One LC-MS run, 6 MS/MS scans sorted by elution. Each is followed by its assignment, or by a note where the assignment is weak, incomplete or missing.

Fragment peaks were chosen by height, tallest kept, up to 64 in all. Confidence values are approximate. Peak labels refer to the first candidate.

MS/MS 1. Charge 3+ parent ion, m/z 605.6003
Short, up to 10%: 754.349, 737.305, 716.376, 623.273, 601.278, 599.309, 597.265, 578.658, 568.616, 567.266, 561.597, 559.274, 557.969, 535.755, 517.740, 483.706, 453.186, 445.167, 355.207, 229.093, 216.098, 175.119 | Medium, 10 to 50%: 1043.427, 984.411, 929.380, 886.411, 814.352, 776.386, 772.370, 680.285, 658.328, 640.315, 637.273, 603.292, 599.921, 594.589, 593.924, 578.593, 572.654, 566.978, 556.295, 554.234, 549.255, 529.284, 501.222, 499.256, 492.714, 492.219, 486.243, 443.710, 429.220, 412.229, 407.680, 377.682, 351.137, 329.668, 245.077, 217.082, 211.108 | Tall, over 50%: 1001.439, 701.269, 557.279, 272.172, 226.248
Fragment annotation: 175.119: y1; 272.172: y2; 453.186: y3; 554.234: y4; 701.269: y5; 351.137: y5++; 814.352: y6; 407.680: y6++; 929.380: y7; 1043.427: y8; 429.220: b4; 486.243: b5; 557.279: b6; 658.328: b7; 329.668: b7++; 772.370: b8; 886.411: b9; 443.710: b9++; 1001.439: b10; 501.222: b10++; 355.207: y3-H3PO4; 603.292: y5-H3PO4; 637.273: y5-CH4SO; 716.376: y6-H3PO4; 640.315: b7-H2O; 377.682: b8-H2O++; 984.411: b10-NH3; 492.219: b10-H2O++; 492.714: b10-NH3++; 549.255: b11-NH3++; 529.284: a6; 599.921: parent-NH3+++; 216.098: TN internal; 229.093: NN internal; 445.167: TNND internal
Candidate: RNSAGATNNDIM(+15.99)TT(+79.97)PR
Confidence in the match: 99%

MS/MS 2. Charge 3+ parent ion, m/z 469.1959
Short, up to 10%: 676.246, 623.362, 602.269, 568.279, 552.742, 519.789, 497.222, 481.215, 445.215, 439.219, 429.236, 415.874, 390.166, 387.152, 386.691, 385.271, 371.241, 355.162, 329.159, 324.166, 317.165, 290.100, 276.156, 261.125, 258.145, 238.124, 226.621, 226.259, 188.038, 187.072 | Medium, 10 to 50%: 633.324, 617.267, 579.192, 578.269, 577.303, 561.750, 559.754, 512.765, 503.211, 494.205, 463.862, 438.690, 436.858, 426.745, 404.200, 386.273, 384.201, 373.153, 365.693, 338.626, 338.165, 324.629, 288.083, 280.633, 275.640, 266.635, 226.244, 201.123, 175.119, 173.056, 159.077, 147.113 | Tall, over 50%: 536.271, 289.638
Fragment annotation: 175.119: y1; 371.241: y3; 438.690: y7++; 503.211: y8++; 559.754: y9++; 617.267: y10++; 173.056: b2; 288.083: b3; 373.153: y6-NH3++; 494.205: y8-H2O++; 568.279: y10-H3PO4++
Candidate: GDDLENSHS(+79.97)PVR
Confidence in the match: 85%
Runners-up: GDDLENS(+79.97)HSPVR, 15%
Too few site-determining ions to place the modification firmly.

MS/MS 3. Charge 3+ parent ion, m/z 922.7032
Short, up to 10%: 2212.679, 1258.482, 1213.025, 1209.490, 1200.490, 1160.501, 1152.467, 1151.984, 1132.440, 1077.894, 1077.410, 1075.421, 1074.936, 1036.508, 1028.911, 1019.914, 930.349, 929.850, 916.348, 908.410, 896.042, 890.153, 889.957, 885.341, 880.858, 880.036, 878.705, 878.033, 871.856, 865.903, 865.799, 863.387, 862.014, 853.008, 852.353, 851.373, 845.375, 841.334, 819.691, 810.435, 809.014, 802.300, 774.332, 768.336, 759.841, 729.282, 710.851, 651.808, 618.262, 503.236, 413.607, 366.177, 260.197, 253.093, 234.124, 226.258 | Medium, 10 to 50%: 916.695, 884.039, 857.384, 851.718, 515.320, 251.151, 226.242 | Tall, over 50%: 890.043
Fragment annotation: 260.197: y2; 515.320: y5; 908.410: y8; 1036.508: y9; 651.808: y11++; 759.841: y13++; 1132.440: y20++; 1258.482: y22++; 251.151: b2; 366.177: b3; 503.236: b4; 618.262: b5; 865.799: b15++; 929.850: b16++; 810.435: y8-H3PO4; 710.851: y13-H3PO4++; 852.353: y15-NH3++; 1151.984: y21-H3PO4++; 1209.490: y22-H3PO4++; 880.858: b16-H3PO4++; 1077.410: b19-H3PO4++; 890.043: parent-H3PO4+++; 916.695: parent-H2O+++; 253.093: HD internal; 930.349: b16++ isotope
Candidate: IHDHDS(+79.97)SSSSDSEHEKPES(+79.97)PSALK
Confidence in the match: 25%
Runners-up: IHDHDSS(+79.97)SSSDSEHEKPES(+79.97)PSALK, 20%; IHDHDSSS(+79.97)SSDSEHEKPES(+79.97)PSALK, 15%; IHDHDSSSS(+79.97)SDSEHEKPES(+79.97)PSALK, 15%
Too few site-determining ions to place the modification firmly.

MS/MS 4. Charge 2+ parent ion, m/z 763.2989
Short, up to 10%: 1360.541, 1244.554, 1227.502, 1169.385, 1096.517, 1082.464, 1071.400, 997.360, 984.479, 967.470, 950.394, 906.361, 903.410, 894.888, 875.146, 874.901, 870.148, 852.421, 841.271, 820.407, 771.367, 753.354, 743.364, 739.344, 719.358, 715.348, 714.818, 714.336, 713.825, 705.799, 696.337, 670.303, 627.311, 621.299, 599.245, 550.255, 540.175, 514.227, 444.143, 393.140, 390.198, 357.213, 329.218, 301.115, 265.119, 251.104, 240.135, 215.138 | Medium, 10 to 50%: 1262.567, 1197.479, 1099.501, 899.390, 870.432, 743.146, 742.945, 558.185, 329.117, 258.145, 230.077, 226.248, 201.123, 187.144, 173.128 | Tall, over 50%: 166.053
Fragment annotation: 166.053: y1; 329.117: y2; 444.143: y3; 558.185: y4; 1169.385: y11; 201.123: b2; 258.145: b3; 357.213: b4; 1197.479: b13; 1360.541: b14; 265.119: y2-CH4SO; 540.175: y4-H2O; 1071.400: y11-H3PO4; 1227.502: y13-H3PO4; 240.135: b3-H2O; 627.311: b8-H3PO4; 714.336: b9-H3PO4; 771.367: b10-H3PO4; 870.432: b11-H3PO4; 950.394: b11-H2O; 984.479: b12-H3PO4; 1099.501: b13-H3PO4; 1262.567: b14-H3PO4; 173.128: a2; 329.218: a4; 230.077: ND internal; 393.140: NDY internal
Candidate: TVGVGSGS(+79.97)SGVNDYM(+15.99)
Confidence in the match: 45%
Runners-up: TVGVGSGSS(+79.97)GVNDYM(+15.99), 30%; TVGVGS(+79.97)GSSGVNDYM(+15.99), 20%
Too few site-determining ions to place the modification firmly.

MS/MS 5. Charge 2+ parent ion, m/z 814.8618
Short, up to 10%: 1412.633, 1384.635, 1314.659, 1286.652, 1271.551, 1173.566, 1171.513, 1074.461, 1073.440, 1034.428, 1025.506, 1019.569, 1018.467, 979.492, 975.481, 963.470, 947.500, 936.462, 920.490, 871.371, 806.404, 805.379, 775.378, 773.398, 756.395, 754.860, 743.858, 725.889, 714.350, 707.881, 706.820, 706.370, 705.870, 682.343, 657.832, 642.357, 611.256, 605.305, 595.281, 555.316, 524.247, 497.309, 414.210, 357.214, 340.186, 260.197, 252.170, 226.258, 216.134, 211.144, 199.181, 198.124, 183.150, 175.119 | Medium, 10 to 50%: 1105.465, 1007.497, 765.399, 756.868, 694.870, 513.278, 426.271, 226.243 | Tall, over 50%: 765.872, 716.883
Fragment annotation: 260.197: y2; 524.247: y4; 595.281: y5; 1018.467: y8; 611.256: b5; 871.371: b7; 1034.428: b8; 1105.465: b9; 426.271: y4-H3PO4; 497.309: y5-H3PO4; 920.490: y8-H3PO4; 1019.569: y9-H3PO4; 414.210: b4-H3PO4; 513.278: b5-H3PO4; 773.398: b7-H3PO4; 936.462: b8-H3PO4; 1007.497: b9-H3PO4; 1271.551: b11-H3PO4; 1384.635: b12-H3PO4; 765.872: parent-H3PO4++
Candidate: RSTS(+79.97)VPYYAPS(+79.97)IK
Confidence in the match: 75%
Runners-up: RS(+79.97)TSVPYYAPS(+79.97)IK, 15%; RST(+79.97)SVPYYAPS(+79.97)IK, 10%
Too few site-determining ions to place the modification firmly.

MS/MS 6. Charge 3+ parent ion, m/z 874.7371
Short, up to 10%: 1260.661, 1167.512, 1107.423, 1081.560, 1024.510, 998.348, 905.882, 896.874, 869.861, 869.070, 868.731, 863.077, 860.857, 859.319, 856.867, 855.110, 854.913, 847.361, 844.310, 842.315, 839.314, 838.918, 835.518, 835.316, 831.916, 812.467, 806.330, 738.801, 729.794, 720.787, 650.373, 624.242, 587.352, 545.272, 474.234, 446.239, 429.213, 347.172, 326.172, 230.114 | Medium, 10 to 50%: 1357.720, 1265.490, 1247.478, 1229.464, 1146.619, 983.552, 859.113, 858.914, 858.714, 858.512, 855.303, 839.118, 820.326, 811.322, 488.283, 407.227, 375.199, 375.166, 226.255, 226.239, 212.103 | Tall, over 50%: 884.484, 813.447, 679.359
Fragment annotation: 375.199: y3; 488.283: y4; 587.352: y5; 813.447: y7; 407.227: y7++; 884.484: y8; 983.552: y9; 1146.619: y10; 1260.661: y11; 1357.720: y12; 679.359: y12++; 1107.423: b9; 1265.490: b11; 738.801: b13++; 820.326: b14++; 869.861: b15++; 1167.512: b11-H3PO4; 1247.478: b11-H2O; 624.242: b11-H2O++; 729.794: b13-H2O++; 811.322: b14-H2O++; 860.857: b15-H2O++; 896.874: b16-NH3++; 868.731: parent-H2O+++; 212.103: PN internal; 326.172: PEV internal; 375.166: PNY internal; 474.234: PNYV internal; 545.272: PNYVA internal; 869.070: parent-H2O+++ isotope
Candidate: EDGLLHT(+79.97)TC(+57.02)GTPNYVAPEVINNK
Confidence in the match: 60%
Runners-up: EDGLLHTT(+79.97)C(+57.02)GTPNYVAPEVINNK, 30%
Too few site-determining ions to place the modification firmly.

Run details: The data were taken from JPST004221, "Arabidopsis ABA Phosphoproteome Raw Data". The sample was taken from Arabidopsis thaliana. Proteins were proteolysed with trypsin. The fragmentation method was HCD, and the measurements were made on Q Exactive.